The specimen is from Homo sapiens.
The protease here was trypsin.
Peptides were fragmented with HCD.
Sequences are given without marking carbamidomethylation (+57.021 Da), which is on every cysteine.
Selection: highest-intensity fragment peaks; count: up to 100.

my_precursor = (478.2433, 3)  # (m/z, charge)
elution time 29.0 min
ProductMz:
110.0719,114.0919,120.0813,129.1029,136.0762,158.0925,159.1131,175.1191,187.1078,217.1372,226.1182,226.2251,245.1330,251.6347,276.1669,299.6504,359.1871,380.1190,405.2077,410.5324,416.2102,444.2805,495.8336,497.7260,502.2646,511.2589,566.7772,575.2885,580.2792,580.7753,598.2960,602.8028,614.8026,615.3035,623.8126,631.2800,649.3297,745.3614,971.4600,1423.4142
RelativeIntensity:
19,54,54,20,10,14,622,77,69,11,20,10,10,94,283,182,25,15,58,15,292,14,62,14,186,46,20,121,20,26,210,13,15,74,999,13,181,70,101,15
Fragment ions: 175.1191 [y1 +R] | 276.1669 [y2 +T] | 405.2077 [y3 +E] | 502.2646 [y4 +P] | 251.6347 [y4²⁺] | 649.3297 [y5 +F] | 511.2589 [y8²⁺ +RTD] | 575.2885 [y9²⁺ +Q] | 623.8126 [y10²⁺ +P] | 416.2102 [y10³⁺] | 187.1078 [b2 +SV] | 158.0925 [y1-NH3] | 566.7772 [y9-NH3²⁺] | 614.8026 [y10-H2O²⁺] | 615.3035 [y10-NH3²⁺] | 159.1131 [a2] | 226.1182 [internal-PQ] | 598.2960 [internal-PQRTD] | 745.3614 [internal-PQRTDF] | 120.0813 [immonium F]
Candidate: SVPQRTDFPETR
Chance of being right: 0.99
Lower-ranked matches: none
Molecular formula: C61H97N19O21
Theoretical neutral mass: 1431.7106 Da
Precursor mass error: -1.8 ppm
Explained intensity: 84%
Bond coverage: 8 of 11